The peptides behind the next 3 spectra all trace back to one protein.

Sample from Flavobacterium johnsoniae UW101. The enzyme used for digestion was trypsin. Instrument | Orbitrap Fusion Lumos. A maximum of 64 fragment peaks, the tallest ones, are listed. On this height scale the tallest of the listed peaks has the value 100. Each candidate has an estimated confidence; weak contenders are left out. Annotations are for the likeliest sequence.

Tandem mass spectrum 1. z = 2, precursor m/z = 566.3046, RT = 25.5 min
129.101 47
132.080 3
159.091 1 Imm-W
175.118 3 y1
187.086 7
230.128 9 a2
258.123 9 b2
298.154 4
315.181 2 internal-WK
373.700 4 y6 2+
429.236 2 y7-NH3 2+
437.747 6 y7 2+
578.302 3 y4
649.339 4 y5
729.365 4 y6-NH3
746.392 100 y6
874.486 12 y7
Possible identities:
- AWKPAFQQR (near certain)

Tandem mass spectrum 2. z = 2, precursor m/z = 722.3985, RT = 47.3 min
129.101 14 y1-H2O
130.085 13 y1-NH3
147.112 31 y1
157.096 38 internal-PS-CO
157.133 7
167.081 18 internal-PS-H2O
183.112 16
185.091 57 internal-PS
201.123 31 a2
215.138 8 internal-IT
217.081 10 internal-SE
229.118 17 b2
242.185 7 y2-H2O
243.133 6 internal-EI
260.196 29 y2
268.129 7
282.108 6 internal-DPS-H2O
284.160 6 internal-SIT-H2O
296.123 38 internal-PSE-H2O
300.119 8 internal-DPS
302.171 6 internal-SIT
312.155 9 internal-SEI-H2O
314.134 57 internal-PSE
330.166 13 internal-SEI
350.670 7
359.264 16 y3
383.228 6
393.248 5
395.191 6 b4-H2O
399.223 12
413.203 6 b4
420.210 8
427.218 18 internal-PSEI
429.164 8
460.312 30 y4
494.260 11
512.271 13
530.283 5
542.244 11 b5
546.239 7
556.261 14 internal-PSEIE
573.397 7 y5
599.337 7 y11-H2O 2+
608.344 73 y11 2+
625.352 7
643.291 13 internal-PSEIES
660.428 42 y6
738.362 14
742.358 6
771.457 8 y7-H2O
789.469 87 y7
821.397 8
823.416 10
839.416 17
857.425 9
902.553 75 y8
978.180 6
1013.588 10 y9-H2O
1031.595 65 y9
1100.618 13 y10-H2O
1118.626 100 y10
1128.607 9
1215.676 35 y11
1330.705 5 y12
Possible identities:
- LDPSEIESITVLK (near certain)

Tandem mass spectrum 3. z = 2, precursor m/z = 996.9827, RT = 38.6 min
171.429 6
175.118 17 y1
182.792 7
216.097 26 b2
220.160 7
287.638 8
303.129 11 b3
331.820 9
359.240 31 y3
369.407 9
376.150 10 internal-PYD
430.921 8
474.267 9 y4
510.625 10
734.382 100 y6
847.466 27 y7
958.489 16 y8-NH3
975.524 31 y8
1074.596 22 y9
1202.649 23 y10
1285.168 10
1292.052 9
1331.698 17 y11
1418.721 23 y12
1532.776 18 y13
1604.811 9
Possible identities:
- SQSSANSEQVQLPYDLAR (near certain)

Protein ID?
SusC-like TonB-dependent receptor (Fjoh_4095, A5FCH0).

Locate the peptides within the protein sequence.
LDPSEIESITVLK (211-223), AWKPAFQQR (315-323), SQSSANSEQVQLPYDLAR (500-517).

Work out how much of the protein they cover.
They cover 40 of 1123 residues (4%).